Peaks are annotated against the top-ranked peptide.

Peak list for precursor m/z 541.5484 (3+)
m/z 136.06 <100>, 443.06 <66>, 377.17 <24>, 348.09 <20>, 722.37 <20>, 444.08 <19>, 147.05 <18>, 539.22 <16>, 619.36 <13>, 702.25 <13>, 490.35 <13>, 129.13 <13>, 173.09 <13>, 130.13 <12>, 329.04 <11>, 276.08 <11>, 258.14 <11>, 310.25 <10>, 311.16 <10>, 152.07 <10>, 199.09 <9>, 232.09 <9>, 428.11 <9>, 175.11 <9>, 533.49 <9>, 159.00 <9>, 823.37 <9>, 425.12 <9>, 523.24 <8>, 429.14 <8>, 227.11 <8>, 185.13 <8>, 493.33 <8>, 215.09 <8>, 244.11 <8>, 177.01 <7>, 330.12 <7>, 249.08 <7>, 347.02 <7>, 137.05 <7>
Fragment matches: 129.13 (y1-H2O), 136.06 (immonium Y), 147.05 (y1), 258.14 (y2-H2O), 276.08 (y2), 377.17 (y3), 425.12 (b4-H3PO4), 490.35 (y4), 523.24 (b4), 539.22 (b6-H3PO4), 619.36 (y5), 702.25 (b7-H3PO4), 722.37 (y6), 823.37 (y7)
Best match: T[+79.9663]PEDGGYTCEITEK (confidence 95%)
Formula: C64H100N15O30PS
Matched intensity: 47%
From protein: Microtubule-associated protein 1B (Map1b, P14873)
Species: Mus musculus
Precursor neutral mass: 1621.623 Da
Order not shown by the fragments: T1-D4, G5-Y7

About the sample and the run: Sample origin: Mus musculus. Acquired on Orbitrap Fusion Lumos. MS2 resolution: low (0.5 m/z tolerance).